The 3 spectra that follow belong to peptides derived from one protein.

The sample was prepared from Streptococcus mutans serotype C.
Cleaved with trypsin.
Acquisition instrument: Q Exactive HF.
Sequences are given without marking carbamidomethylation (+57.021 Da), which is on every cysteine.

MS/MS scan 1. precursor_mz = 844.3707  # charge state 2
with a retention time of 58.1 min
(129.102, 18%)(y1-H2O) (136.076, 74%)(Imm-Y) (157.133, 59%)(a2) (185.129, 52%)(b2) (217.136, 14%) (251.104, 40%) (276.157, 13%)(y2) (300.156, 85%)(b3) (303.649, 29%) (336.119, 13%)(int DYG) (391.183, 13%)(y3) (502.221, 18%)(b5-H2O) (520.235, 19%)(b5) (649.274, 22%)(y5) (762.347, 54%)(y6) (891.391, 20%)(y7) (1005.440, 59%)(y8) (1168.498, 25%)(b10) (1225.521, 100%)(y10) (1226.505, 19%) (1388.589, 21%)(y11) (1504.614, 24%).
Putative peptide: LADYGYNELEEDEK (0.99)

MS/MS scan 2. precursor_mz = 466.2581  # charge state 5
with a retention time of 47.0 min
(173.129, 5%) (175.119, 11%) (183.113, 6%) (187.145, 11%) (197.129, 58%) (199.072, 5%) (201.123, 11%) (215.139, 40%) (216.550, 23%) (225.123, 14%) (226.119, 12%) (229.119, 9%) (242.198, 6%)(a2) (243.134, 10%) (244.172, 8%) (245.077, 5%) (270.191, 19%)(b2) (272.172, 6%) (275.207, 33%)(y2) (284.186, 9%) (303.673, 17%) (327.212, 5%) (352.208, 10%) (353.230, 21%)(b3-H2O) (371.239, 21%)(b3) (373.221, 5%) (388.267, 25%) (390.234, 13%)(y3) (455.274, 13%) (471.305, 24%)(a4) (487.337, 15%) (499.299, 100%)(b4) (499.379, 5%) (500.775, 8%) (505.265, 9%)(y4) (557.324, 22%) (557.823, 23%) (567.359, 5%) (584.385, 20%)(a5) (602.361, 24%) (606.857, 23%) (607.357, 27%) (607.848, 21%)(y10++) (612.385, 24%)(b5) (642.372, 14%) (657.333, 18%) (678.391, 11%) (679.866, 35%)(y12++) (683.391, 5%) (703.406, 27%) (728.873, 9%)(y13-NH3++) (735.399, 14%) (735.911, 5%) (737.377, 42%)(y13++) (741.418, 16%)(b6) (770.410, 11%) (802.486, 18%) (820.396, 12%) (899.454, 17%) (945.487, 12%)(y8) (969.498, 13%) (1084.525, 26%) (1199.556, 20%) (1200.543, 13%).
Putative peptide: RITQIEIDGSIRPITEDDKK (0.99)

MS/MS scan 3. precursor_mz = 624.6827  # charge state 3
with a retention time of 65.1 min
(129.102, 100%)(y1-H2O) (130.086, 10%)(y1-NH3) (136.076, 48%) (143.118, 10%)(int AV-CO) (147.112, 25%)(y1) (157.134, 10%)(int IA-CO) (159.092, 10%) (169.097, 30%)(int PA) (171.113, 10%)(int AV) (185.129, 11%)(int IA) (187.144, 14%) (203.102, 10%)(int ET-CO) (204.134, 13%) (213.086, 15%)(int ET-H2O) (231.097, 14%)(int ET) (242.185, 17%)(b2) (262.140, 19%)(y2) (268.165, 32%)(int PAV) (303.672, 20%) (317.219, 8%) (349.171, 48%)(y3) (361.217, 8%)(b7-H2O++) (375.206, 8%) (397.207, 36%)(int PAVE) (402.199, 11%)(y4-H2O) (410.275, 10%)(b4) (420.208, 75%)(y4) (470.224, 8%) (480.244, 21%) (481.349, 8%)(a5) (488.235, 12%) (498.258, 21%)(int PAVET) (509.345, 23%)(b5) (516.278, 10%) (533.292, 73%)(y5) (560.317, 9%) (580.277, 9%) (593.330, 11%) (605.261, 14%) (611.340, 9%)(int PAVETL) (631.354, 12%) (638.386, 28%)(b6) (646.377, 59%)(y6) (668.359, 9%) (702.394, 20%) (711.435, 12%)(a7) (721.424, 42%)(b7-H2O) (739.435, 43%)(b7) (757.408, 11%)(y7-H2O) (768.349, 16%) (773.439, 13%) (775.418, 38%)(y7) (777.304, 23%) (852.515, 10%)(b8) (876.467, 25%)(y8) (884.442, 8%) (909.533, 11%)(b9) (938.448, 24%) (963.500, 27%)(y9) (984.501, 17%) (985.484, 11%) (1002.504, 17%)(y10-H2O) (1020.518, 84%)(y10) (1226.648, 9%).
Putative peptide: KLPAVETLGSTEIIASDK (0.99)

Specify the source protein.
P-type Ca(2+) transporter (IGS65_004415, A0AAX1K4V7).

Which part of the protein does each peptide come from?
LADYGYNELEEDEK (38-51), KLPAVETLGSTEIIASDK (320-337), RITQIEIDGSIRPITEDDKK (455-474).

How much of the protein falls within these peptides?
In residues: 52 of 893, or 6%.